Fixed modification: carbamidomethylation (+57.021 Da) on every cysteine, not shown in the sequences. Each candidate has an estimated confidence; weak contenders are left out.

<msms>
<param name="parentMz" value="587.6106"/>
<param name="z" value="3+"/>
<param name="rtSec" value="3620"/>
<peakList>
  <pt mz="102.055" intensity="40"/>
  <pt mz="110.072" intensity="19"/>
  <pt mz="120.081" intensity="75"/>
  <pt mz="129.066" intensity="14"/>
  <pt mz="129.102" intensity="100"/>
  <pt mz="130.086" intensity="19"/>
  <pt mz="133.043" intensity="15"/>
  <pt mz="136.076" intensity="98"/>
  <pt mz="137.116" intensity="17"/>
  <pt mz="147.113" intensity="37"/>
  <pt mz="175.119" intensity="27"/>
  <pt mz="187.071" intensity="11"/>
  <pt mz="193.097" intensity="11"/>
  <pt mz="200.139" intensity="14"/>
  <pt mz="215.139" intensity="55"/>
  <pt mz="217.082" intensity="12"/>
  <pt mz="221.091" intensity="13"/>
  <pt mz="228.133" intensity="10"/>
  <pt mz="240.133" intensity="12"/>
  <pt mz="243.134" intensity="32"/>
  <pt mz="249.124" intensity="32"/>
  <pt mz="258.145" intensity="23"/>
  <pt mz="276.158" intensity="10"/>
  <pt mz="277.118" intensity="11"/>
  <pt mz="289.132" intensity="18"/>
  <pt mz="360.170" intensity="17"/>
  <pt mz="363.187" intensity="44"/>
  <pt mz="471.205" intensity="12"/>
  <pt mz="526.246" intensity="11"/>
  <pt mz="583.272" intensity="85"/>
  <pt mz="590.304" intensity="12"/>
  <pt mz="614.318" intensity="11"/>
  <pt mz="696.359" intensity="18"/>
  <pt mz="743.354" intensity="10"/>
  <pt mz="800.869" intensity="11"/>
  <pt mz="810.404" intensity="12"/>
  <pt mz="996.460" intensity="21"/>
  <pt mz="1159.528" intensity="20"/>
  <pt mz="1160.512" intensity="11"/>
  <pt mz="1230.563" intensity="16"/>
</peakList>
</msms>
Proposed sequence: IECKAYGENIGYSEK, 99%
Molecular formula: C76H117N19O27S; Theoretical neutral mass: 1759.8087 Da; Error: +0.7 ppm; Matched intensity: 74%; Protein match: Sodium/potassium-transporting ATPase subunit beta-1 (ATP1B1, P05026); Species: Homo sapiens
Fragment ions: 102.055: immonium E, 129.102: y1-H2O, 130.086: y1-NH3, 133.043: immonium C(cam), 136.076: immonium Y, 147.113: y1, 187.071: int(GE), 193.097: int(YG-CO), 200.139: int(KA), 215.139: a2, 217.082: int(SE), 221.091: int(YG), 228.133: int(NI), 243.134: b2, 258.145: y2-H2O, 276.158: y2, 289.132: int(CK), 360.170: int(CKA), 363.187: y3, 526.246: y4, 583.272: y5, 696.359: y6, 810.404: y7, 996.460: y9, 1159.528: y10, 1230.563: y11

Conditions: Source species: Homo sapiens. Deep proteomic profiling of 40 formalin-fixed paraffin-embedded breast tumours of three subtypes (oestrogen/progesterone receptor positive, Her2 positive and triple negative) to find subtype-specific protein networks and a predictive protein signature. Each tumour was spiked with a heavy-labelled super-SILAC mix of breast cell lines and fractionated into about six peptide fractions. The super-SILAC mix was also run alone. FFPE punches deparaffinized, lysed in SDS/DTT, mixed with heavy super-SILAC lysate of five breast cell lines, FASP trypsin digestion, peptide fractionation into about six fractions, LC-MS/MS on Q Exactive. The protease here was trypsin. Note that fragmentation was by HCD.